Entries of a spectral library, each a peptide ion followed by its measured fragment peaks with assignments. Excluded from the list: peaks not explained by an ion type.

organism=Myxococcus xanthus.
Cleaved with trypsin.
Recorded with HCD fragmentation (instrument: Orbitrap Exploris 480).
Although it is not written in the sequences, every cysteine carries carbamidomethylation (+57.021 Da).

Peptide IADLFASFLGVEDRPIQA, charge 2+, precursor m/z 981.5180
261.1607	9	int. LF
300.1562	42	b3
447.2259	20	int. ADLF
500.2487	8	int. VEDR
584.3535	9	y5
699.3823	11	y6
700.3760	13	b7-H2O
718.3678	6	b7
828.4273	29	y7
847.4435	8	b8-H2O
865.4520	11	b8
927.4947	15	y8
984.5119	100	y9
1097.5934	53	y10
1244.6665	33	y11
1331.6879	55	y12
1402.7329	45	y13
1534.8123	6	b14
1549.8027	26	y14
How sure: firm, 99%

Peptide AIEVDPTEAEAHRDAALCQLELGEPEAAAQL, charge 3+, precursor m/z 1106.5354
260.1611	27	y2
298.1402	34	int. PEA
314.1712	40	b3
331.1985	10	y3
369.1789	14	int. PEAA
440.2181	12	int. PEAAA
568.2737	13	int. PEAAAQ
699.3693	31	y7
1039.4771	13	b19++
1096.0319	17	b20++
1160.5466	33	b21++
1217.0874	36	b22++
1245.6012	15	b23++
1296.6287	12	y24++
1310.1287	100	b24++
1395.6796	23	y26++
1423.1802	19	b26++
1453.1979	9	y27++
1458.6926	26	b27++
1494.2091	40	b28++
1502.7155	13	y28++
1529.7283	40	b29++
1789.8615	12	b17
How sure: firm, 99%

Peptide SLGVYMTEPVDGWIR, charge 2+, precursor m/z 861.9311
258.1448	52	b3
329.2194	27	a4
357.2152	19	b4
531.3033	27	y4
842.4525	100	y7
971.4941	31	y8
1072.5469	57	y9
1203.5846	55	y10
1366.6476	62	y11
How sure: firm, 99%